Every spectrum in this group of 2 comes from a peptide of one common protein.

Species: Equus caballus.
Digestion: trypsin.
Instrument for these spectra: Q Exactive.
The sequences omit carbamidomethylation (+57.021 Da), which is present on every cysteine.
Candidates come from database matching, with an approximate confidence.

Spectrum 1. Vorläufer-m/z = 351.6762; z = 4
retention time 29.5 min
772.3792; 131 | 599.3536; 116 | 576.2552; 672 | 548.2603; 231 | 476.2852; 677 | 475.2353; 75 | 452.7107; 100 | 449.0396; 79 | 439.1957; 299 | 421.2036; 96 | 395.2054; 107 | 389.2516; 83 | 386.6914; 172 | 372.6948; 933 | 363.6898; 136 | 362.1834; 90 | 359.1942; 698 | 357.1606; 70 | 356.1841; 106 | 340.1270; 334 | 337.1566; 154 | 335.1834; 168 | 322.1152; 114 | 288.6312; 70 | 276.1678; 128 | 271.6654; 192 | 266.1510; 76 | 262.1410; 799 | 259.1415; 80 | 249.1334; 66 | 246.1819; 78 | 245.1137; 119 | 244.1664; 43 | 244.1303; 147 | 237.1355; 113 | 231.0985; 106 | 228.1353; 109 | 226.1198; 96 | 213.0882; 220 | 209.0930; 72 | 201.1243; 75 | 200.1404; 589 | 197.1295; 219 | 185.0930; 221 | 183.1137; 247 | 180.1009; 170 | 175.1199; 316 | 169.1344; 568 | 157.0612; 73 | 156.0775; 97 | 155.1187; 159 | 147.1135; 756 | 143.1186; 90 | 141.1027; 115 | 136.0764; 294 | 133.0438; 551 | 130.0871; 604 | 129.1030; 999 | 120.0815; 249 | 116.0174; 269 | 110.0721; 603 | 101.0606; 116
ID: SDHVHPVCLPDK (confidence 99%)
Ion assignments:
- y1-18, 129.1030
- y2, 262.1410
- y1, 147.1135
- y3, 359.1942
- b5, 576.2552
- y1-17, 130.0871
- immonium H, 110.0721
- immonium C(cam), 133.0438
- b3, 340.1270
- b4, 439.1957
- a5, 548.2603
- b7^2, 386.6914
- y3^2, 180.1009
- b6^2, 337.1566
- y2-18, 244.1303
- b7, 772.3792
- y2-17, 245.1137
- b3-18, 322.1152
- b5^2, 288.6312
- internal PVC, 357.1606

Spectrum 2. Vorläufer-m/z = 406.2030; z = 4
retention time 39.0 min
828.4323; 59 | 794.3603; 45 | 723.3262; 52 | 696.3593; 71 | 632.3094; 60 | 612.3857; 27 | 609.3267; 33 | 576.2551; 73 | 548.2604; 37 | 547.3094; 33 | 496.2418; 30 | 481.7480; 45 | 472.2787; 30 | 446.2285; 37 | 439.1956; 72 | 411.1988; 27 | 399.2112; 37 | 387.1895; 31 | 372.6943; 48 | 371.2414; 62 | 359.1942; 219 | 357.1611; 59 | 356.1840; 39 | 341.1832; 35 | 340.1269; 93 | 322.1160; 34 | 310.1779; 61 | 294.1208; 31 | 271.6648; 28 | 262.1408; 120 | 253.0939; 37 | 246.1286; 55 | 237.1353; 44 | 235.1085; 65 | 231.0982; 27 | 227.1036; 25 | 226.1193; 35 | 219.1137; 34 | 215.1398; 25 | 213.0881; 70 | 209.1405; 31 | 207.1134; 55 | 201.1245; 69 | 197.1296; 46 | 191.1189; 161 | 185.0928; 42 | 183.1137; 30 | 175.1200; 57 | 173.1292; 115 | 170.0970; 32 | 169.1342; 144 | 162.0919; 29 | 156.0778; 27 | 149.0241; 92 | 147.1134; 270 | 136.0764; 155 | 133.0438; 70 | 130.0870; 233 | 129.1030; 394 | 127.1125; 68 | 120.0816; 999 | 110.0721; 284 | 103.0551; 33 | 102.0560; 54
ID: AFSDHVHPVCLPDK (confidence 99%)
Ion assignments:
- immonium F, 120.0816
- y1-18, 129.1030
- immonium H, 110.0721
- y1, 147.1134
- y1-17, 130.0870
- y3, 359.1942
- a2, 191.1189
- internal PV-28, 169.1342
- y2, 262.1408
- internal SDH, 340.1269
- internal SDHV, 439.1956
- immonium C(cam), 133.0438
- internal PD, 213.0881
- internal FS, 235.1085
- y5, 632.3094
- y7, 828.4323
- internal PVC, 357.1611
- internal FS-28, 207.1134
- internal PV, 197.1296
- b7, 794.3603
- internal HV, 237.1353
- internal PD-28, 185.0928
- internal DH, 253.0939
- y3-18, 341.1832
- b2, 219.1137
- internal SDH-18, 322.1160
- internal HV-28, 209.1405
- y4, 472.2787

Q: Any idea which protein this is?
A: Prothrombin (F2, F7BFJ1).

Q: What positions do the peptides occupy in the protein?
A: AFSDHVHPVCLPDK (473-486), SDHVHPVCLPDK (475-486).

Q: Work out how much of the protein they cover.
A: Covered: 14 of 622 residues = 2%.